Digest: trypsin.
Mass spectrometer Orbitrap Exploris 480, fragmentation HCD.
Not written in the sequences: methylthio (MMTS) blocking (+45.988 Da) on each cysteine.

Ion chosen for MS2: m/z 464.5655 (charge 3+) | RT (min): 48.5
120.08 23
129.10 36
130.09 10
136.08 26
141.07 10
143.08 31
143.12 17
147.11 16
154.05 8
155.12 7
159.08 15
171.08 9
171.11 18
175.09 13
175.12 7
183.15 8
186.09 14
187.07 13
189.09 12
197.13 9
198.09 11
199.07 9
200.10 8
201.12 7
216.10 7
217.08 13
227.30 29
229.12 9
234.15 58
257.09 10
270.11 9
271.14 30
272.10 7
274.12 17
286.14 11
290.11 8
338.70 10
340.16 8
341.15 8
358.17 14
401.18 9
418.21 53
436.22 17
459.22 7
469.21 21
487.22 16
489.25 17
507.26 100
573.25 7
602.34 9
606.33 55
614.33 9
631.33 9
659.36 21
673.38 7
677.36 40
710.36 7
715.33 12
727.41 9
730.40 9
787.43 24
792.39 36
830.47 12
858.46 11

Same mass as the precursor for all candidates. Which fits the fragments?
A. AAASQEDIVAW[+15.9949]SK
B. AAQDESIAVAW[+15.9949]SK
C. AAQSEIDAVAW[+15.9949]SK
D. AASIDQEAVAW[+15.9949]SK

Candidate C: AAQSEIDAVAW[+15.9949]SK. Match counts for b and y ions: 6 for A, 9 for B, 12 for C and 8 for D.

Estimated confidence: fairly high
Fragment assignments: 147.11 is y1; 234.15 is y2; 436.22 is y3; 507.26 is y4; 606.33 is y5; 677.36 is y6; 792.39 is y7; 143.08 is b2; 271.14 is b3; 358.17 is b4; 487.22 is b5; 715.33 is b7; 129.10 is y1-H2O; 130.09 is y1-NH3; 418.21 is y3-H2O; 489.25 is y4-H2O; 340.16 is b4-H2O; 341.15 is b4-NH3; 469.21 is b5-H2O; 459.22 is a5; 143.12 is internal AV-CO; 159.08 is internal DA-CO; 171.11 is internal AV; 187.07 is internal DA; 189.09 is internal SE-CO; 198.09 is internal QS-H2O; 199.07 is internal SE-H2O; 200.10 is internal AQ; 201.12 is internal ID-CO; 216.10 is internal QS; 217.08 is internal SE; 229.12 is internal ID; 272.10 is internal W[+15.9949]S-H2O; 274.12 is internal AW[+15.9949]; 286.14 is internal DAV; 290.11 is internal W[+15.9949]S